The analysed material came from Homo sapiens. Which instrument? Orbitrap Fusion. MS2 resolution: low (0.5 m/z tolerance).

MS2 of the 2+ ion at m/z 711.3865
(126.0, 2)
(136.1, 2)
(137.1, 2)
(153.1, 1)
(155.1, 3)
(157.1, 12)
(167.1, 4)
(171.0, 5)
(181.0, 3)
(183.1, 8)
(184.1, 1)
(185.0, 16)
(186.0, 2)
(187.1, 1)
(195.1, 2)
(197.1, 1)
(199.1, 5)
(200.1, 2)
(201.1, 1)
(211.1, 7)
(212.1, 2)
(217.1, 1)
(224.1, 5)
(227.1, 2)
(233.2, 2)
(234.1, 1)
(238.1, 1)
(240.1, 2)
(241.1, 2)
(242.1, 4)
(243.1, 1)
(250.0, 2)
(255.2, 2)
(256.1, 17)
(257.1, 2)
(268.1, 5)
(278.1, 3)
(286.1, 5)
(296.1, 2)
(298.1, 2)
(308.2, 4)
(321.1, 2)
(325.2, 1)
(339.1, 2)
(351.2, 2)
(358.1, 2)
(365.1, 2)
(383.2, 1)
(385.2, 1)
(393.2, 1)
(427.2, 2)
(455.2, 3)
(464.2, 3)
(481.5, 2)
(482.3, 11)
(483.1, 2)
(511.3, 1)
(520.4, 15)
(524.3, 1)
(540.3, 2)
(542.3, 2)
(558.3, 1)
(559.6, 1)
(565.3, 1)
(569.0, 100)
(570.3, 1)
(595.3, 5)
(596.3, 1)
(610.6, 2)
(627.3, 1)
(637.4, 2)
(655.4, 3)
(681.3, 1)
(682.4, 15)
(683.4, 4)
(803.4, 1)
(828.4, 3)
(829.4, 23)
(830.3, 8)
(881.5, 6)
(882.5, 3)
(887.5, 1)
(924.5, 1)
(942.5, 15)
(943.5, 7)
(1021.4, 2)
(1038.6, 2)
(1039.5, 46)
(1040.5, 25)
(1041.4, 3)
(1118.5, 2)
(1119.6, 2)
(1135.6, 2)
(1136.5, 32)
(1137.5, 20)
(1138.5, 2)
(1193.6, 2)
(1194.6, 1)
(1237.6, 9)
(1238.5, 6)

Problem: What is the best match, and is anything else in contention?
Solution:
* SPTPPLFSLPEAR[Label:13C(6)15N(4)], 99%

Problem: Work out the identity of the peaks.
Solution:
569.0  y10++
1039.5  y9
1136.5  y10
1040.5  y9 isotope
829.4  y7
1137.5  y10 isotope
256.1  y2
185.0  y1 or b2
520.4  y9++
682.4  y6
942.5  y8
157.1  a2
482.3  y4
1237.6  y11 or b12
830.3  y7 isotope
943.5  y8 isotope
286.1  b3
268.1  b3-H2O
595.3  y5
683.4  y6 isotope
464.2  y4-H2O
1118.5  y10-H2O
483.1  y4 isotope
596.3  y5 isotope

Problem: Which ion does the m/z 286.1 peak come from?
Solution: m/z: 286.1 | Ion: b3 | Description: the first 3 residues (SPT), charge 1+

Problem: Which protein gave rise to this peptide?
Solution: THO complex subunit 1 (THOC1, Q96FV9), residues 2 to 14.

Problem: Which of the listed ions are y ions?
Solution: y2, y4, y5, y6, y7, y8, y9 and y10.

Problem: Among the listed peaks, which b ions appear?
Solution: b3.